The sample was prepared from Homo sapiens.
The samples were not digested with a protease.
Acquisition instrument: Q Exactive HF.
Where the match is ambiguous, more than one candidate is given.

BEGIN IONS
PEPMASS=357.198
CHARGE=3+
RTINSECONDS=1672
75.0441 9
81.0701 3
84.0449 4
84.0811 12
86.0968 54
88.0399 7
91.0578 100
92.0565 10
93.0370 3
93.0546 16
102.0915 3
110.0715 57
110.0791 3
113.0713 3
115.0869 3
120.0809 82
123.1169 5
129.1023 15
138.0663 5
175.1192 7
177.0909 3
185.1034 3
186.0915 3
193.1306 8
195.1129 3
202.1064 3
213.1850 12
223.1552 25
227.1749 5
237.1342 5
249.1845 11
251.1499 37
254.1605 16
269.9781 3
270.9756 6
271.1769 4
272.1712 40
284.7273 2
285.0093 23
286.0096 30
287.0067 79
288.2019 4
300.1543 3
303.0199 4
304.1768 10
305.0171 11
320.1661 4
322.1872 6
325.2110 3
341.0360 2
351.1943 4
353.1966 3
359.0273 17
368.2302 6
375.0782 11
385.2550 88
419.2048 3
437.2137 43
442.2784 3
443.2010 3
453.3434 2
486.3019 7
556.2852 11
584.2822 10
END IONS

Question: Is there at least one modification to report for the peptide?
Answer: Modifications to report: none.

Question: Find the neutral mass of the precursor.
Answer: 1068.572 Da, the result of (m/z minus 1.00728) times 3.

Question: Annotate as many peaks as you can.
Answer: 288.2019 y2; 385.2550 y3; 193.1306 y3²⁺; 486.3019 y4; 251.1499 b2; 322.1872 b3; 437.2137 b4; 584.2822 b5; 271.1769 y2-NH3; 368.2302 y3-NH3; 304.1768 b3-H2O; 419.2048 b4-H2O; 223.1552 a2; 556.2852 a5; 351.1943 prec-H2O³⁺; 254.1605 int PR; 300.1543 int LAD; 86.0968 Imm-L/I; 88.0399 Imm-D; 110.0715 Imm-H; 120.0809 Imm-F

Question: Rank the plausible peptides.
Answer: HLADFTPRL, probability 0.99

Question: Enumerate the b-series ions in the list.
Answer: b2, b3, b4 and b5.

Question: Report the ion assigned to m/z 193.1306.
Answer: m/z 193.1306 corresponds to y3²⁺, i.e. the last 3 residues (PRL), charge 2+.

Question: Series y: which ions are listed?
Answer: y2, y3 and y4.

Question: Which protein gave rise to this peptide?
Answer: DnaJ homolog subfamily C member 13 (DNAJC13, O75165), residues 1218 to 1226.